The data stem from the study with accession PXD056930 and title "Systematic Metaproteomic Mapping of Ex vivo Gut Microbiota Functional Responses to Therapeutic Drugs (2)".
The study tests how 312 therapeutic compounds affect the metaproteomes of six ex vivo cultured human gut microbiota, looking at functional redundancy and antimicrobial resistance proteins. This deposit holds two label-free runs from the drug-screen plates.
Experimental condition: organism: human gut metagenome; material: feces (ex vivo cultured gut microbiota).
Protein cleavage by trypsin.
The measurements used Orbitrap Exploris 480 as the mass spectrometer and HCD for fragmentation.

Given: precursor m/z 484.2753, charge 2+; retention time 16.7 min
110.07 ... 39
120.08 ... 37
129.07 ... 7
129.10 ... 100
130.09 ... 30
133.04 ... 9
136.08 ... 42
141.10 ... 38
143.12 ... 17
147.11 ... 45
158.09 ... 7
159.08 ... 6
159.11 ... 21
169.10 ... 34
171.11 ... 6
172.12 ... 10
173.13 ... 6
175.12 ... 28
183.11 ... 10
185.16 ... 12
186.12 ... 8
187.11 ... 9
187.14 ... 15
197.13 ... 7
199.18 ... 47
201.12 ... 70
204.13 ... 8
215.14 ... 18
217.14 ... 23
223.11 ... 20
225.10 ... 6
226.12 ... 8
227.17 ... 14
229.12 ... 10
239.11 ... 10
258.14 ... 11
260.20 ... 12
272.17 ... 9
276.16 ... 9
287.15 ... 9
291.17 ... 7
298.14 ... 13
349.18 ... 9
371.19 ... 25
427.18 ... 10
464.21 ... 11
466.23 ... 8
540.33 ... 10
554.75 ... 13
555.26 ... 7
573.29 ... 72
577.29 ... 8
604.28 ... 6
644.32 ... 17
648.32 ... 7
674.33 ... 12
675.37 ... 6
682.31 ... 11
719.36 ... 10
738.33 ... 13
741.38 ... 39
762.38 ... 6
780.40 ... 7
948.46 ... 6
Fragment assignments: 147.11 = y1 +K, 276.16 = y2 +E, 573.29 = y5 +PAE, 287.15 = y5^2+, 644.32 = y6 +A, 741.38 = y7 +P, 371.19 = y7^2+, 227.17 = b2 +IL, 129.10 = y1-H2O, 130.09 = y1-NH3, 258.14 = y2-H2O, 199.18 = a2, 298.14 = internal-PAE, 427.18 = internal-PAEE, 466.23 = internal-PAPAE
Hits: {"ILPAPAEEK": 0.99}
Calculated mass: 966.5386 Da
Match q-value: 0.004
Termini: one end was not made by the enzyme